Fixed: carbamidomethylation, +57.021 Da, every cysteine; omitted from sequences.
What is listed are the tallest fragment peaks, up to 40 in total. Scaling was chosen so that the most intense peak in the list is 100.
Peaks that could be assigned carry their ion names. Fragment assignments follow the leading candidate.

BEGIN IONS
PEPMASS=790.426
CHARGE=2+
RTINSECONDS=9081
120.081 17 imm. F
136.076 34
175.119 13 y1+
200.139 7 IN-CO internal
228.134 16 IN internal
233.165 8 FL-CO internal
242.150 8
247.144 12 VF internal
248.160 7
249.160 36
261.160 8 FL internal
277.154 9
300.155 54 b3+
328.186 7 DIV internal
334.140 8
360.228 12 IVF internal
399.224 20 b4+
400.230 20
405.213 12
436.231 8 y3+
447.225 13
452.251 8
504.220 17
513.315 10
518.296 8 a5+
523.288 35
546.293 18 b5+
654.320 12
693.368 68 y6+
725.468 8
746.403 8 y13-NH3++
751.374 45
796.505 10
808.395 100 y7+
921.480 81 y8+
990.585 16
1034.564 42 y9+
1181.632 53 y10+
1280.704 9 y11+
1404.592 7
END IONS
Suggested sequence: ADIVFLLDGSINFR (confidence 99%)
Modified residues: none; Monoisotopic mass: 1578.8406 Da; From protein: Collagen alpha-3(VI) chain (COL6A3, P12111); Observed mass: 1578.837 Da; Stretches of unproven order: A1-I3, G9-I11, N12-F13

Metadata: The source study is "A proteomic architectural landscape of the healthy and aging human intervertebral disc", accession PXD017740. Sample species: Homo sapiens. Recorded for this sample: material: intervertebral disc; extract: 4M guanidine hydrochloride extract, tryptic peptides; fraction: high pH reversed-phase fraction 2. The peptides result from digestion with trypsin. Precursors were fragmented using HCD; instrument: Orbitrap Fusion Lumos.